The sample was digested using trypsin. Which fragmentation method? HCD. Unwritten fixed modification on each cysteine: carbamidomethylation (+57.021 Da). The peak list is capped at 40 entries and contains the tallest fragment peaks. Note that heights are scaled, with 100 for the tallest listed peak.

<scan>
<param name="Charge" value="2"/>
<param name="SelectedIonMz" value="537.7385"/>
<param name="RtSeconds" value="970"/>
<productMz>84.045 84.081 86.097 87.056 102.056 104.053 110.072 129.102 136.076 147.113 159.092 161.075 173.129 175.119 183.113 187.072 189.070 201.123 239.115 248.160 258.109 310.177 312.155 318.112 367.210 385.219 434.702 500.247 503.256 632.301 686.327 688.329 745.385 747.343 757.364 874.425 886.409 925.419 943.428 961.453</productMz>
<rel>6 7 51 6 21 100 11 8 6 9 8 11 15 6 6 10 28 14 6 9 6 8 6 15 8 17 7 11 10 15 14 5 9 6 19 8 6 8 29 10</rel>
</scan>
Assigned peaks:
y1	147.113
y2	248.160
y3	385.219
y4	500.247
y5	686.327
y6	757.364
y7	886.409
y8	943.428
b2	189.070
b3	318.112
y1-H2O	129.102
y3-H2O	367.210
y7-H2O++	434.702
y8-H2O	925.419
a2	161.075
internal-GE	187.072
internal-HT	239.115
internal-GEA	258.109
Imm-E-H2O	84.045
Imm-K-NH3	84.081
Imm-E	102.056
Imm-M	104.053
Imm-H	110.072
Imm-W	159.092
Assignment: MGEAWDHTK
Certainty: confident
Precursor error: +2.2 ppm
Bonds covered: 8 of 8
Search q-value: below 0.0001
Residues the ladder does not order: none
Another precursor seems to contribute: ISEIEAQER (2+, m/z 537.78): y1 175.119, b2 201.123, y4 503.256, y5 632.301, y6 745.385, y7 874.425